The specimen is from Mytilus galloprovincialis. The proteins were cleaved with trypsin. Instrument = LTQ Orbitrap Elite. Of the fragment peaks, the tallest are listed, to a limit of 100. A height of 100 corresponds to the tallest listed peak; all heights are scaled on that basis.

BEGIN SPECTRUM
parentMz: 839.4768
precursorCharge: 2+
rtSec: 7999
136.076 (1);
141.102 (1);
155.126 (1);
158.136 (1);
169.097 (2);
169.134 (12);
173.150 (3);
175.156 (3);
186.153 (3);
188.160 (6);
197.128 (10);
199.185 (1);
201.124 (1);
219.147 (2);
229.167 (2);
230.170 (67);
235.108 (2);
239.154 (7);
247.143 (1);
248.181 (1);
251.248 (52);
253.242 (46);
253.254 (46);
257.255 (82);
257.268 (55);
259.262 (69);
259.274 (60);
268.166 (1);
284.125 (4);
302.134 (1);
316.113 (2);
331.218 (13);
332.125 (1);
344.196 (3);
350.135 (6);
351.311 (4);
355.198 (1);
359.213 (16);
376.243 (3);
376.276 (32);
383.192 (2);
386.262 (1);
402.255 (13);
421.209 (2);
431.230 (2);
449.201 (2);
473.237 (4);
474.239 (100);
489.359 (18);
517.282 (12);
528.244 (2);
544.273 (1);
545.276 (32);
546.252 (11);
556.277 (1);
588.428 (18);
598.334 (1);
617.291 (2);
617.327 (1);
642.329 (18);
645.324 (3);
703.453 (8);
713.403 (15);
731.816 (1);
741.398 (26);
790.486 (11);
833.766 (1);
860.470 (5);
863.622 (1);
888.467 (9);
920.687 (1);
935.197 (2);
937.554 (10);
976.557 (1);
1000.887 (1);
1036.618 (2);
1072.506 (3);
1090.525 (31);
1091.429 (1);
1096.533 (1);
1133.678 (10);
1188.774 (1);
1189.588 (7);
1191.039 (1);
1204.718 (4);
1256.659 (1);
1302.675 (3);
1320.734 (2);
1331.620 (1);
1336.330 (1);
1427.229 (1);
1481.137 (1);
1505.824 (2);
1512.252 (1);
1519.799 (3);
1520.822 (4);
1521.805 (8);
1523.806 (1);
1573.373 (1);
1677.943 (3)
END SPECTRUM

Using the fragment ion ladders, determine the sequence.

The precursor at m/z 839.4768 with charge 2+ has a neutral mass of 1676.939 Da.

In the y series, reading runs from the C-terminus and begins at water plus a proton (19.018):
y1 376.276: +357.258 = K(+229.16)
y2 489.359: +113.083 = L/I
y3 588.428: +99.069 = V
y4 703.453: +115.025 = D
y5 790.486: +87.033 = S
y6 937.554: +147.068 = F
y7 1036.618: +99.064 = V
y8 1133.678: +97.060 = P
y9 1204.718: +71.040 = A
Between the last y ion and the whole peptide (MH+): 473.23 = possibly D + E, after taking off the terminal +229.16

Here is the b series, read from the N-terminus and starting from a proton (1.007):
b1 359.213: +358.206 = E with the terminal +229.16
b2 474.239: +115.026 = D
b3 545.276: +71.037 = A
b4 642.329: +97.053 = P
b5 741.398: +99.069 = V
b6 888.467: +147.069 = F
b8 1090.525: +202.058 = possibly A + M, or D + S
b9 1189.588: +99.063 = V
b10 1302.675: +113.087 = L/I
Remainder from the last b ion to MH+ minus water: 357.26 = K(+229.16)

The spectrum is assigned to (tmt)-EDAPVFSDVIK(tmt), calculated mass 1676.939 Da. The ladders do not distinguish L from I.

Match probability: 99%
Fragment matches:
* 376.276 = y_1
* 489.359 = y_2
* 588.428 = y_3
* 703.453 = y_4
* 790.486 = y_5
* 937.554 = y_6
* 1036.618 = y_7
* 1133.678 = y_8
* 1204.718 = y_9
* 359.213 = b_1
* 474.239 = b_2
* 545.276 = b_3
* 642.329 = b_4
* 741.398 = b_5
* 888.467 = b_6
* 1090.525 = b_8
* 1189.588 = b_9
* 1302.675 = b_10
* 1072.506 = b_8-H2O
* 331.218 = a_1
* 517.282 = a_3
* 713.403 = a_5
* 860.470 = a_6
* 1677.943 = prec
* 268.166 = APV internal
* 284.125 = DAP internal
* 302.134 = SDV internal
* 332.125 = FSD-H2O internal
* 344.196 = PVF internal
* 350.135 = FSD internal
* 383.192 = DAPV internal
* 431.230 = PVFS internal
* 449.201 = VFSD internal
* 546.252 = PVFSD internal
* 645.324 = PVFSDV internal
* 230.170 = tag ion